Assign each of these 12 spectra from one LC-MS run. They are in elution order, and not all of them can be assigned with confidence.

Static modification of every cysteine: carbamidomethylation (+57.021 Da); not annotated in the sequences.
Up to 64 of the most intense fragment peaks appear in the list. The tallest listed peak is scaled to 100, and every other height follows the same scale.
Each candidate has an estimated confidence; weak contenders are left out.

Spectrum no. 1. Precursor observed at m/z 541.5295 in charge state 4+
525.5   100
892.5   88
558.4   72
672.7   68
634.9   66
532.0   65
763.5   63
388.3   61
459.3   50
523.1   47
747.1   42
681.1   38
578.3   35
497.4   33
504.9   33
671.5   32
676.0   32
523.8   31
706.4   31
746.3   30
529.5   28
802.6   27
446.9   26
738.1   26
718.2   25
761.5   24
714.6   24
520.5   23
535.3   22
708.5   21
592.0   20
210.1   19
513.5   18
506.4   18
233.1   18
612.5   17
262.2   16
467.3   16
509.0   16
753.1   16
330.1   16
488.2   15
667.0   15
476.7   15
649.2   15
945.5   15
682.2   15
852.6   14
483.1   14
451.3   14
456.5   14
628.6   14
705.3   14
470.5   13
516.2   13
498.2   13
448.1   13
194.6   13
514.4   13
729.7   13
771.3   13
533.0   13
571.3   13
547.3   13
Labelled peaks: {"233.1": "a2", "388.3": "y4", "459.3": "y5", "558.4": "y6", "634.9": "y18^3+", "671.5": "y7", "672.7": "b19^3+ or y19^3+", "681.1": "b12^2+", "746.3": "b13^2+", "802.6": "y8", "852.6": "b15^2+", "945.5": "b8"}
Likeliest peptide: M[Oxidation]LEGREVNKGTEMIVAPGSK at M+1 (0.55); else MLEGREVNKGTEM[Oxidation]IVAPGSK at M+1 (0.40)
Neutral mass: 2162.089 Da (M+1 peak)

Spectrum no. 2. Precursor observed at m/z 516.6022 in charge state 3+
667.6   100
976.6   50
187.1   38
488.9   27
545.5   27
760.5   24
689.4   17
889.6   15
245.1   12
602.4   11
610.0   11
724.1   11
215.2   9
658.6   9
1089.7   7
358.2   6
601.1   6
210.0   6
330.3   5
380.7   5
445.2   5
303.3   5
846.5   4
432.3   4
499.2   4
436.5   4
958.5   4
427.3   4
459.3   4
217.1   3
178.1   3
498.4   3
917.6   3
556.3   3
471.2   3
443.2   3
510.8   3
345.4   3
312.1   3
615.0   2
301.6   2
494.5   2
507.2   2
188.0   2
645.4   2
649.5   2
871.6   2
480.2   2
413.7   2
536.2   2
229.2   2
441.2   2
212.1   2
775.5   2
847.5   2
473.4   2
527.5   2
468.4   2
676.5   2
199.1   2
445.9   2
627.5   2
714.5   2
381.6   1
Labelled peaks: none made
Likeliest peptide: not identified
Neutral mass: 1546.785 Da

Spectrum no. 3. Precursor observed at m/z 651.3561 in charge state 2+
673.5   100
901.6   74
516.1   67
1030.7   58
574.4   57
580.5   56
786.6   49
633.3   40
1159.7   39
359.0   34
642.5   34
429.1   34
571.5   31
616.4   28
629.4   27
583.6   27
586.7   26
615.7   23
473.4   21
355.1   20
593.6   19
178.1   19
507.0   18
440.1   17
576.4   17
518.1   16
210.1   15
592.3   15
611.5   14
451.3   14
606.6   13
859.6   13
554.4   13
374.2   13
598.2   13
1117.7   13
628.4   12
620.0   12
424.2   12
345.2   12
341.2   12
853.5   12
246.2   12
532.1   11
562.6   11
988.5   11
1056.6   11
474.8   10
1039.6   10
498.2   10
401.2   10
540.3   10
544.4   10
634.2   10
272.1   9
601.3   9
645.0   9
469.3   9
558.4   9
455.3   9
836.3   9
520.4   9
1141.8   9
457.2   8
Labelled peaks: {"246.2": "y2", "272.1": "b3", "345.2": "y3", "401.2": "b4", "451.3": "y8^2+", "455.3": "y4-H2O", "473.4": "y4", "498.2": "b5-H2O", "516.1": "b5 or y9^2+", "571.5": "y10-H2O^2+", "574.4": "y5", "580.5": "y10^2+", "601.3": "a6", "629.4": "b6", "642.5": "prec-H2O^2+", "673.5": "y6", "786.6": "y7", "901.6": "y8", "1030.7": "y9", "1039.6": "b10-NH3", "1056.6": "b10", "1159.7": "y10"}
Likeliest peptide: AAEEDIVTKVAR (0.99)
Modified residues: none; Formula: C55H96N16O20; Neutral mass: 1300.698 Da; Termini: one end was not made by the enzyme; Order not shown by the fragments: A11-R12

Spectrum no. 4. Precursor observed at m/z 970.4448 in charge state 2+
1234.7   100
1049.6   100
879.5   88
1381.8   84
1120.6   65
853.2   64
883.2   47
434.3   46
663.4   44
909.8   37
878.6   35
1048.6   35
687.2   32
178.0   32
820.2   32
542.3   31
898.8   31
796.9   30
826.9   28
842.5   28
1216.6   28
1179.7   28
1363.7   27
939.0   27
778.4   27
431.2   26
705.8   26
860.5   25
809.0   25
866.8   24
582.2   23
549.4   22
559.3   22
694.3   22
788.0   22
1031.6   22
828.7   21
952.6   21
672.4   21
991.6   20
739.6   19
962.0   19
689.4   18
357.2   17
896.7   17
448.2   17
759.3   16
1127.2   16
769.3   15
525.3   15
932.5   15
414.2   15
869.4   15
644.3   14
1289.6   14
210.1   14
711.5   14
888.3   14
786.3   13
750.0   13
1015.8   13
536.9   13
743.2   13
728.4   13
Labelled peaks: {"414.2": "b4-NH3", "431.2": "b4", "434.3": "y4", "525.3": "y10^2+", "542.3": "b5-NH3", "549.4": "y5", "559.3": "b5", "663.4": "y6", "689.4": "b6-NH3", "778.4": "y7", "869.4": "y16^2+", "879.5": "y8", "1031.6": "y10-H2O", "1049.6": "y10", "1120.6": "y11", "1216.6": "y12-H2O", "1234.7": "y12", "1363.7": "y13-H2O", "1381.8": "y13"}
Likeliest peptide: MANNQFNAGITDNN[Deamidated]SLSK (0.95)
Modified residues: deamidation on N14; Formula: C79H126N24O31S; Neutral mass: 1938.875 Da; Order not shown by the fragments: M1-A2, G9-I10, S15-K18

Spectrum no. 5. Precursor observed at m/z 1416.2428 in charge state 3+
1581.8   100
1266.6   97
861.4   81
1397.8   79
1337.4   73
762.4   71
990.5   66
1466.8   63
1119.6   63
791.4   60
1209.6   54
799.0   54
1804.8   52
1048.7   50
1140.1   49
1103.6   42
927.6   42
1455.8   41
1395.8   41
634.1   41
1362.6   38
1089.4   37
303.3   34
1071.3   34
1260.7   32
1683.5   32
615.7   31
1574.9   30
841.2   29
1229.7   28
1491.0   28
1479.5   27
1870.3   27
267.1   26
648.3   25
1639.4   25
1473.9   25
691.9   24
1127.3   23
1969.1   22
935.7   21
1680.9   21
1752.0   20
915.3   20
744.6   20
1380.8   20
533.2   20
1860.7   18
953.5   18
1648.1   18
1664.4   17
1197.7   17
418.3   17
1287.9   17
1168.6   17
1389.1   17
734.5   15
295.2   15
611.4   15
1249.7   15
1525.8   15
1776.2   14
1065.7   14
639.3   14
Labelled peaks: none made
Likeliest peptide: none found
Neutral mass: 4245.707 Da

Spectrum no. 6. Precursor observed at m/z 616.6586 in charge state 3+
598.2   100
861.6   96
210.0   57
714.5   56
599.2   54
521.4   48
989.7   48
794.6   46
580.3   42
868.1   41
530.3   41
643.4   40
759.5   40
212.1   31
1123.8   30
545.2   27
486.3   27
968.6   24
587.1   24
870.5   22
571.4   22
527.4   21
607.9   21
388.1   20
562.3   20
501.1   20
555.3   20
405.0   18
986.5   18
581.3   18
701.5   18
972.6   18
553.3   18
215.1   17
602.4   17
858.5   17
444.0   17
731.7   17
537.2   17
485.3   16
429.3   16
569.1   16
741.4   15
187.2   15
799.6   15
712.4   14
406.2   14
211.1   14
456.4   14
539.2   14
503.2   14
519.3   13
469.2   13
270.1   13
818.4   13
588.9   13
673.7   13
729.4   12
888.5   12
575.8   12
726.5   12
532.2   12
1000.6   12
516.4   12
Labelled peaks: {"187.2": "a2", "215.1": "b2", "429.3": "y4", "530.3": "y5", "545.2": "y10^2+", "602.4": "a6", "643.4": "y6", "673.7": "y12^2+", "714.5": "y7", "759.5": "b7", "858.5": "b8", "861.6": "y8", "968.6": "b9-H2O", "972.6": "y9-NH3", "986.5": "b9", "989.7": "y9"}
Likeliest peptide: TLTEGQEVQFAITQGPK at M+1 (0.99)
Modified residues: none; Formula: C81H131N21O28; Neutral mass: 1846.954 Da (M+1 peak); Order not shown by the fragments: T1-L2, T3-G5, Q6-E7, Q14-K17

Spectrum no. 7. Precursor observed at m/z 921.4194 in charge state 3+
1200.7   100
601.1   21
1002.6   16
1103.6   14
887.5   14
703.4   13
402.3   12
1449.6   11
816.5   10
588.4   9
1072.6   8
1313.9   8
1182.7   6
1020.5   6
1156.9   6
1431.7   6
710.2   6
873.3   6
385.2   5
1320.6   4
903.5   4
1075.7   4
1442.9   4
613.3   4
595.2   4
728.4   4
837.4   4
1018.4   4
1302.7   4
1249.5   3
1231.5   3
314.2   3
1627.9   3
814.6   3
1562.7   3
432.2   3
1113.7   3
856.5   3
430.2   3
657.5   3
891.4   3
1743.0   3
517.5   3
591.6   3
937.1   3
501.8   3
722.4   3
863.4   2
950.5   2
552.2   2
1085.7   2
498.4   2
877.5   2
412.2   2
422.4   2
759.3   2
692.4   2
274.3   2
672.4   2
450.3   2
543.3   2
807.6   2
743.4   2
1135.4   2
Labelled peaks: {"402.3": "y3", "432.2": "b5-H2O", "450.3": "b5", "501.8": "y9^2+", "517.5": "y4", "588.4": "y5", "595.2": "b6-H2O", "601.1": "y11^2+", "613.3": "b6", "657.5": "y12^2+", "703.4": "y6", "728.4": "b7", "814.6": "y16^2+", "816.5": "y7", "887.5": "y8", "891.4": "b8", "1002.6": "y9", "1020.5": "b9", "1075.7": "y20^2+", "1085.7": "y10-H2O", "1103.6": "y10", "1135.4": "b10", "1182.7": "y11-H2O", "1200.7": "y11", "1231.5": "b12-H2O", "1249.5": "b12", "1302.7": "y24^2+", "1313.9": "y12", "1320.6": "b13", "1431.7": "b14-H2O", "1442.9": "y13", "1449.6": "b14", "1562.7": "b15", "1627.9": "y16", "1743.0": "y17"}
Likeliest peptide: TGSGFYDYEN[Deamidated]GGAEIPTDAIDADVRK (0.98)
Modified residues: deamidation on N10; Formula: C119H176N30O46; Neutral mass: 2761.236 Da; Order not shown by the fragments: T1-G2, S3-F5, V24-K26

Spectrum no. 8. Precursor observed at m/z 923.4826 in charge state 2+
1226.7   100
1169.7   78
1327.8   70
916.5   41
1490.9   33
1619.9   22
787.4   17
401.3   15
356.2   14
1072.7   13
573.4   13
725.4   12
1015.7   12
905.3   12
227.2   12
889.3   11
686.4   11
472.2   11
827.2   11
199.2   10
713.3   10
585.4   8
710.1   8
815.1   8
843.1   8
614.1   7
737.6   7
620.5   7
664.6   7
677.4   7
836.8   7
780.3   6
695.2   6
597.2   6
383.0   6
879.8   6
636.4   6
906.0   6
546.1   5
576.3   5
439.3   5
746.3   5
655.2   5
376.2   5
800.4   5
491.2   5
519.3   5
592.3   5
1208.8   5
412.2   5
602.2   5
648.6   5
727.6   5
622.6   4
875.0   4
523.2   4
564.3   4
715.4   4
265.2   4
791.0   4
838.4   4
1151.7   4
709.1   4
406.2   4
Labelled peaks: {"199.2": "a2", "227.2": "b2", "356.2": "b3", "401.3": "y3", "472.2": "y4", "491.2": "a4", "519.3": "b4", "573.4": "y5", "585.4": "y11^2+", "592.3": "a5", "614.1": "y12^2+", "620.5": "b5", "664.6": "y13^2+", "677.4": "b6", "686.4": "y6", "916.5": "y8", "1015.7": "y9", "1072.7": "y10", "1151.7": "y11-H2O", "1169.7": "y11", "1208.8": "y12-H2O", "1226.7": "y12", "1327.8": "y13", "1490.9": "y14", "1619.9": "y15"}
Likeliest peptide: ILEYTGPGVE[Methyl]SLTAPER (0.40)
Neutral mass: 1844.951 Da

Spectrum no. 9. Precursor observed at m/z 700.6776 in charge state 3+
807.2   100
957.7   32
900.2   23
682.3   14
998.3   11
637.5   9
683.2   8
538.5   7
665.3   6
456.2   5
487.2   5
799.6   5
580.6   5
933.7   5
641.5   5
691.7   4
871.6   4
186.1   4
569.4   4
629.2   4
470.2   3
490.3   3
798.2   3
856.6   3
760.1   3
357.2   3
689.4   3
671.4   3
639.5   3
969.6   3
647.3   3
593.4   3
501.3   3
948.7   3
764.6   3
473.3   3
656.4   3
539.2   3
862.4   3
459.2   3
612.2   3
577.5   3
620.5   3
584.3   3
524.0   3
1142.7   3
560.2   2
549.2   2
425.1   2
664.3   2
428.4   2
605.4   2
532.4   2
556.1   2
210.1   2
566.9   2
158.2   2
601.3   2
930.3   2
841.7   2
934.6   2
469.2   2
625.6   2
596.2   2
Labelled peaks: {"186.1": "b2", "470.2": "b5-NH3", "487.2": "b5", "501.3": "y4", "580.6": "y10^2+", "584.3": "b6", "637.5": "y11^2+", "807.2": "y14^2+", "871.6": "y15^2+", "900.2": "y16^2+", "957.7": "y17^2+"}
Likeliest peptide: NADGEPIENPEGLFDRVAR at M+1 (0.99)
Modified residues: none; Formula: C89H139N27O32; Neutral mass: 2099.011 Da (M+1 peak); Order not shown by the fragments: N1-A2, I7-E8, P10-D15, R16-R19

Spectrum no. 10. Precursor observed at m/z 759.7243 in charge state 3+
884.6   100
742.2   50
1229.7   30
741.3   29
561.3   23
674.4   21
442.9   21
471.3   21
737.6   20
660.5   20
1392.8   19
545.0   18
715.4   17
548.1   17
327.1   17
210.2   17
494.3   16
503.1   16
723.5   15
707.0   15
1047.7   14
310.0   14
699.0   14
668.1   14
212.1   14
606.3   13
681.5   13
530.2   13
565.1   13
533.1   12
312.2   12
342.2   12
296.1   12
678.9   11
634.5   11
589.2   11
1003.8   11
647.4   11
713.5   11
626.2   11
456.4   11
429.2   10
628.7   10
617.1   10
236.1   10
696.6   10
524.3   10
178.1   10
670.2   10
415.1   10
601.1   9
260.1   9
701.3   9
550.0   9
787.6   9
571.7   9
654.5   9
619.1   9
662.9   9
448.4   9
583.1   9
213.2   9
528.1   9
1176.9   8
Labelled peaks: {"442.9": "y8^2+", "448.4": "y4", "561.3": "y5", "589.2": "y10^2+", "660.5": "b6", "674.4": "y6", "787.6": "y7", "884.6": "y8", "1047.7": "y9", "1176.9": "y10", "1229.7": "b11", "1392.8": "b12"}
Likeliest peptide: HQPPAEVPDEEYPLILTTAR at M+1 (0.90)
Modified residues: none; Formula: C102H158N26O33; Neutral mass: 2276.151 Da (M+1 peak); Order not shown by the fragments: H1-E6, V7-E10, T17-R20

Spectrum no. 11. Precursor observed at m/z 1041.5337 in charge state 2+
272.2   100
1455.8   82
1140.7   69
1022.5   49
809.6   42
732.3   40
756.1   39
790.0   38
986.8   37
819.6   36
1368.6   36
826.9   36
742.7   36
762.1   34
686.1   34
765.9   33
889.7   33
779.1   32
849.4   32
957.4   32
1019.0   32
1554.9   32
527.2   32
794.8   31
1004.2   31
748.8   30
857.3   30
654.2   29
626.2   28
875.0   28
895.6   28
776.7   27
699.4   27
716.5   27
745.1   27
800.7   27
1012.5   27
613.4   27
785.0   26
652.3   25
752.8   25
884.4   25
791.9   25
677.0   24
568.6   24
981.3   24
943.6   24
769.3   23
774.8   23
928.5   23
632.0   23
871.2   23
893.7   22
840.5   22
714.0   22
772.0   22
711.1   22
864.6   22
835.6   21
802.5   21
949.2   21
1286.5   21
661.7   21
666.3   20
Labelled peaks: {"272.2": "y2", "527.2": "b5", "626.2": "b6", "732.3": "y6", "802.5": "y7-NH3", "819.6": "y7", "949.2": "y17^2+", "1140.7": "y10", "1368.6": "y12", "1455.8": "y13", "1554.9": "y14"}
Likeliest peptide: ALVDQVSDITGYSFVVDPR at M+1 (0.90)
Modified residues: none; Formula: C93H145N23O31; Neutral mass: 2081.053 Da (M+1 peak); Order not shown by the fragments: A1-L2, V3-Q5, D8-I9, T10-Y12, F14-D17, P18-R19

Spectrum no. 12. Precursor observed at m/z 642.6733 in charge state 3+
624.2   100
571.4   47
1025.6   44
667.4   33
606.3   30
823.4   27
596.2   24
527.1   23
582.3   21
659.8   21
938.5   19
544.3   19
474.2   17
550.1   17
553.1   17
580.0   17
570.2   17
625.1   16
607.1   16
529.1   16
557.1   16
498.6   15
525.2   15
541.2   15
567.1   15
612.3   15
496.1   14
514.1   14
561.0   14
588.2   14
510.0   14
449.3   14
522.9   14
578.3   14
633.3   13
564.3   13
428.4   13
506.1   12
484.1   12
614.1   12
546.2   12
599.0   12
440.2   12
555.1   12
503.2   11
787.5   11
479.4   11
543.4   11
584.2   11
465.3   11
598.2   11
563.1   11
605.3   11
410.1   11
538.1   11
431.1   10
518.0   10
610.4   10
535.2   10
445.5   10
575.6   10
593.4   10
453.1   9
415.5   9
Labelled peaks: {"571.4": "b11-H2O^2+", "596.2": "y5", "667.4": "y6", "787.5": "b7", "823.4": "y8", "938.5": "y9", "1025.6": "y10"}
Likeliest peptide: VDQALLFISDGVANATYK at M+1 (0.85)
Modified residues: none; Formula: C87H137N21O28; Neutral mass: 1924.998 Da (M+1 peak); Order not shown by the fragments: V1-F7, G11-V12, N14-K18

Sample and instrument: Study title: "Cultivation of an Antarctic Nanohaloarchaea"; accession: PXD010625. Sample details: run type: fraction series; organism: Candidatus Nanohaloarchaeum antarcticus with Halorubrum lacusprofundi (enrichment co-culture); material: cells (whole cell protein extract); extract: SDS-PAGE gel slice, in-gel trypsin digest; fraction: gel slice above 315 kDa. The protease used was trypsin. Spectra from Orbitrap Fusion Lumos. Low-resolution MS/MS; allow 0.5 m/z on fragment masses.